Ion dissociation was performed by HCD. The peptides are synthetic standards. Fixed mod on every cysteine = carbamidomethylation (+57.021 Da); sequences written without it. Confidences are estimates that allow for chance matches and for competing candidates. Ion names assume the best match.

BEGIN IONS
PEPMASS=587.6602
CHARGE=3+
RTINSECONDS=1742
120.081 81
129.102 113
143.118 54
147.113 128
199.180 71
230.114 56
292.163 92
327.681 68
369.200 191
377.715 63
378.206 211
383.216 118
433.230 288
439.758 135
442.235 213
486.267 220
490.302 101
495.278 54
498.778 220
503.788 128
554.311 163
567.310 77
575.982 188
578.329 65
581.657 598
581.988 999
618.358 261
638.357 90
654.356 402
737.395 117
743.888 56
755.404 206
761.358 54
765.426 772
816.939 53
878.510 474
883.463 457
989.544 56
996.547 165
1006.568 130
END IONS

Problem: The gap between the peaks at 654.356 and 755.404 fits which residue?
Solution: The residue mass of threonine (T) is 101.048, which matches the gap of 101.048.

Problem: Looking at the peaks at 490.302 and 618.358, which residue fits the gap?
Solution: The peaks are 128.056 apart, matching glutamine (Q) with residue mass 128.059.

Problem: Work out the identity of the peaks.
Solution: 147.113: y1 +K, 490.302: y4 +NTK, 618.358: y5 +Q, 765.426: y6 +F, 383.216: y6++, 878.510: y7 +L, 439.758: y7++, 1006.568: y8 +Q, 503.788: y8++, 554.311: y9++ +T, 638.357: y11++ +PA, 486.267: b4, 292.163: b5++ +P, 654.356: b6 +A, 327.681: b6++, 755.404: b7 +T, 378.206: b7++, 883.463: b8 +Q, 442.235: b8++, 996.547: b9 +L, 498.778: b9++, 743.888: b13++, 129.102: y1-H2O, 989.544: y8-NH3, 495.278: y8-NH3++, 737.395: b7-H2O, 369.200: b7-H2O++, 433.230: b8-H2O++, 581.657: parent-H2O+++, 581.988: parent-NH3+++, 230.114: int(TQ), 120.081: imm F

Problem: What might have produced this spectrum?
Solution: SRLEPATQLFQNTKK
Confidence: very strong, 99%

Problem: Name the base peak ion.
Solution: mz=581.988; ion=parent-NH3+++; description=the whole peptide after loss of ammonia

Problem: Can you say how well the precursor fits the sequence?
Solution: theoretical_mz=587.6600; error=+0.4 ppm.